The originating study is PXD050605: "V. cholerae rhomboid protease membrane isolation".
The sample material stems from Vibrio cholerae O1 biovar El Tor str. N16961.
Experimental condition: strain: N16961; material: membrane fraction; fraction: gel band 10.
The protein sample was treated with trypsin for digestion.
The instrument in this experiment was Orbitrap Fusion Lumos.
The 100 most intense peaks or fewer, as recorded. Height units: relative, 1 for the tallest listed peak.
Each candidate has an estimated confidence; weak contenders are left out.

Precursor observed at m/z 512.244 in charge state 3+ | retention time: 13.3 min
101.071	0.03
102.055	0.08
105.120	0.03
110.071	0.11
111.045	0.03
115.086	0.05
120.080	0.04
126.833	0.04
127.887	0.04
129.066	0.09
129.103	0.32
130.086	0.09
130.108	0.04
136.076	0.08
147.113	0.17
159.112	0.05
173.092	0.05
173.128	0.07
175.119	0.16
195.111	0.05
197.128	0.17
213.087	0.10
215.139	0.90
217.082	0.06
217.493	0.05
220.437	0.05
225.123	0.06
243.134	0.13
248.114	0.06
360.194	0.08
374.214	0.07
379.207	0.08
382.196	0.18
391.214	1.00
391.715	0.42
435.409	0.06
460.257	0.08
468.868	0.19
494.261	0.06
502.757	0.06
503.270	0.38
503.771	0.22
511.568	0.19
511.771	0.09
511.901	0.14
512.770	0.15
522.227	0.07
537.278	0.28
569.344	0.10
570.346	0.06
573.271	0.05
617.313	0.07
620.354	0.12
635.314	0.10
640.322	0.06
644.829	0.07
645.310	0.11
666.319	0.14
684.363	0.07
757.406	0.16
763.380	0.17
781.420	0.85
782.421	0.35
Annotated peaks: y4 (537.278), y1 (175.119), y5 (666.319), immonium Y (136.076), immonium E (102.055), y3 (374.214), immonium Q (101.071)
Call: GKELDNDPEYQAR (probable)
Modifications: none; Formula: C64H99N19O25; Monoisotopic mass: 1533.7059 Da; Intensity explained: 9%; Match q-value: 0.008; Protein: C4-dicarboxylate transporter (VC_A0205, Q9KMW3); Location: 193-205; Organism: Vibrio cholerae; Residues the ladder does not order: G1-P8, Q11-A12